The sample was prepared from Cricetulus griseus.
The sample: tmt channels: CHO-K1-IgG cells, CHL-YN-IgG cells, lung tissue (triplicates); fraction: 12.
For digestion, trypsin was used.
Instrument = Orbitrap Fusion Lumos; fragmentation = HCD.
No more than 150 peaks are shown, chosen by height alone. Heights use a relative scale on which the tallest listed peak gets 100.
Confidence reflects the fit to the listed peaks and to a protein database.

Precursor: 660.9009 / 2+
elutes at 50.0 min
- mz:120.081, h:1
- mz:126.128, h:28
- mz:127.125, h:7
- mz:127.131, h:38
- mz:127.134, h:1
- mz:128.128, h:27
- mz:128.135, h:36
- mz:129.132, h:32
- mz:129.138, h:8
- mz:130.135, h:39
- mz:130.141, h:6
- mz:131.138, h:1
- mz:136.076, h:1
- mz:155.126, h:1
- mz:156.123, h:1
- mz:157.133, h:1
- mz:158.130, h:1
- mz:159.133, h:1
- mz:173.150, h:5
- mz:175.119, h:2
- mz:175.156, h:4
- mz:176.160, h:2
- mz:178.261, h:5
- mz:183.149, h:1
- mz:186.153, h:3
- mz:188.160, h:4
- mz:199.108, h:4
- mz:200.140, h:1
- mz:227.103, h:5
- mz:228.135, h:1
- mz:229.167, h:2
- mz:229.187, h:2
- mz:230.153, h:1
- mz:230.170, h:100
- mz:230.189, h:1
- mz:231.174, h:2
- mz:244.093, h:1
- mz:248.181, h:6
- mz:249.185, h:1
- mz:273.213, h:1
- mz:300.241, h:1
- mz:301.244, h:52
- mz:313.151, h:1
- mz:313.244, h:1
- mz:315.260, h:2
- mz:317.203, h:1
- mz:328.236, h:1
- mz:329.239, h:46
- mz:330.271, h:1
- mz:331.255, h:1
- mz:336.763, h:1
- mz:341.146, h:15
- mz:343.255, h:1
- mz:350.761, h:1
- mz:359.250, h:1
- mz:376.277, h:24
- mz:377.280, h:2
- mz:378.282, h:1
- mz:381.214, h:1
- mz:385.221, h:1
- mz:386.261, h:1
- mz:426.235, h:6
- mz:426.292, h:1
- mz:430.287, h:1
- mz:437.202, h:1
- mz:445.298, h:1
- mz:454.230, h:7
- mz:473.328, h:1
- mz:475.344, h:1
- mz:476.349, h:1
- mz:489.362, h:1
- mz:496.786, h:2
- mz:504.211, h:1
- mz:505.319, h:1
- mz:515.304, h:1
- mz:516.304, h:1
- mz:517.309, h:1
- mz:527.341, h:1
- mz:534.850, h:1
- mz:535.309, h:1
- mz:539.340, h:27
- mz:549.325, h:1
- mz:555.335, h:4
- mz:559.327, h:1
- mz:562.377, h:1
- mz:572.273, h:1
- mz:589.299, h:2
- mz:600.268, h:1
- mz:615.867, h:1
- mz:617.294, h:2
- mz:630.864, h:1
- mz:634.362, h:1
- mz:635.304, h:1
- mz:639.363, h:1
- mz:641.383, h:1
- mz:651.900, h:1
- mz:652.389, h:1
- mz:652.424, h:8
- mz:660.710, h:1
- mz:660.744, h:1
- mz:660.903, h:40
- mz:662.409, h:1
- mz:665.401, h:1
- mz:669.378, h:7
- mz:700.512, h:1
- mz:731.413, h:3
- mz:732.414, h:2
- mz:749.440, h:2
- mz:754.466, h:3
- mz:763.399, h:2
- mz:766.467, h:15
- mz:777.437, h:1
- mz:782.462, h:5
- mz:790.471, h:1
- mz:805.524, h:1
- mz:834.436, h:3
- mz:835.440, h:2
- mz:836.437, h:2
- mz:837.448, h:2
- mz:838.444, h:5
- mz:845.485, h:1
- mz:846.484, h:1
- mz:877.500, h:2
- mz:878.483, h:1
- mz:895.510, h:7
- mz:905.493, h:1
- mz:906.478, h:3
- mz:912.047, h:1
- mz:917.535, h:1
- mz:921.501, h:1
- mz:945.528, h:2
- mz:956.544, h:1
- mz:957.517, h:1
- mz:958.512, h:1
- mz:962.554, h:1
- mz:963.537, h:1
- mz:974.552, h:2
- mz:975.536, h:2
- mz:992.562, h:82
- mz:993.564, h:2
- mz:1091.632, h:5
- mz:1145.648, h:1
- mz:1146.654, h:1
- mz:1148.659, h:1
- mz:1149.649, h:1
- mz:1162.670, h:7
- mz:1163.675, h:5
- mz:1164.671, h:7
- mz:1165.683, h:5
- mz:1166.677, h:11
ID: (+229.16)-VPENIYK(+229.16)
Est. probability: 98%
Modifications: a TMT 6/10/11-plex tag on the N-terminus and a TMT 6/10/11-plex tag on K7; Theoretical neutral mass: 1319.7855 Da; Explained intensity: 82%; Neutral mass: 1319.787 Da; Stretches of unproven order: none
What each peak is: 376.277 y1 | 539.340 y2 | 652.424 y3 | 766.467 y4 | 895.510 y5 | 992.562 y6 | 496.786 y6++ | 329.239 b1 | 426.292 b2 | 555.335 b3 | 669.378 b4 | 782.462 b5 | 945.528 b6 | 359.250 y1-NH3 | 749.440 y4-NH3 | 877.500 y5-H2O | 878.483 y5-NH3 | 974.552 y6-H2O | 975.536 y6-NH3 | 301.244 a1 | 527.341 a3 | 641.383 a4 | 754.466 a5 | 917.535 a6 | 651.900 p-H2O++ | 652.389 p-NH3++ | 660.903 p++ | 199.108 internal PE-CO | 200.140 internal NI-CO | 227.103 internal PE | 228.135 internal NI | 244.093 internal EN | 341.146 internal PEN | 454.230 internal PENI | 617.294 internal PENIY | 136.076 imm. Y | 230.170 tag ion | 126.128 tag reporter | 127.125 tag reporter | 127.131 tag reporter | 127.134 tag reporter | 128.128 tag reporter | 128.135 tag reporter | 129.132 tag reporter | 129.138 tag reporter | 130.135 tag reporter | 130.141 tag reporter | 131.138 tag reporter | 231.174 tag ion iso1 | 377.280 y1 iso1 | 378.282 y1 iso2 | 993.564 y6 iso1